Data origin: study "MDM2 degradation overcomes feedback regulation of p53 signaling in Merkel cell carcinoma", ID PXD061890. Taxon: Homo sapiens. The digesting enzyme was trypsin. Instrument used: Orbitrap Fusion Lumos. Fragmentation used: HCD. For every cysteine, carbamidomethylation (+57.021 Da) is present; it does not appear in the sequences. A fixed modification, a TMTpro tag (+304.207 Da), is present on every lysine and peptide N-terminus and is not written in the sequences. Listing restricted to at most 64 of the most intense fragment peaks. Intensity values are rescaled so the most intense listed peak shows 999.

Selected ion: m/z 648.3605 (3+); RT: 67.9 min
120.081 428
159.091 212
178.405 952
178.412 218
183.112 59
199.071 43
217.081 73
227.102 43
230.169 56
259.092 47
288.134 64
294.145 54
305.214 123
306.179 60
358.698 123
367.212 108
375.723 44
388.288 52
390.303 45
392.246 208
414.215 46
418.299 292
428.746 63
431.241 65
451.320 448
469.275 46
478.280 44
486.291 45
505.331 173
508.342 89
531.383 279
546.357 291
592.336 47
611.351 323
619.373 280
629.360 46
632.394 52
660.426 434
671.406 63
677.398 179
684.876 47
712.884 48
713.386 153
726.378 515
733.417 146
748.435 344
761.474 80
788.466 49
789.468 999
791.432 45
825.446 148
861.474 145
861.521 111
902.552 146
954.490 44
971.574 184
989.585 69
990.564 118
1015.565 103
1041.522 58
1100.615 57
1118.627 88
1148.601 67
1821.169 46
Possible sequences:
1. LIEEISEVDCK, probability 0.99
Modified residues: only the fixed ones
Mass error: +0.9 ppm
Cleavages seen: 10 of 10
Protein match: Zinc finger protein 292 (ZNF292, O60281)
Protein's organism: Homo sapiens
Precursor neutral mass: 1942.060 Da
Order not fixed by the main ion series: none
Peaks accounted for: 789.468 b4 | 726.378 y3 | 451.320 y1 | 660.426 b3 | 611.351 y2 | 418.299 b1 | 531.383 b2 | 971.574 b6-H2O | 825.446 y4 | 902.552 b5 | 305.214 cleaved tag | 1118.627 b7 | 761.474 a4 | 217.081 internal-SE | 989.585 b6 | 306.179 y2++ | 1041.522 y6 | 1100.615 b7-H2O | 259.092 internal-EE | 390.303 a1 | 954.490 y5 | 199.071 internal-SE-H2O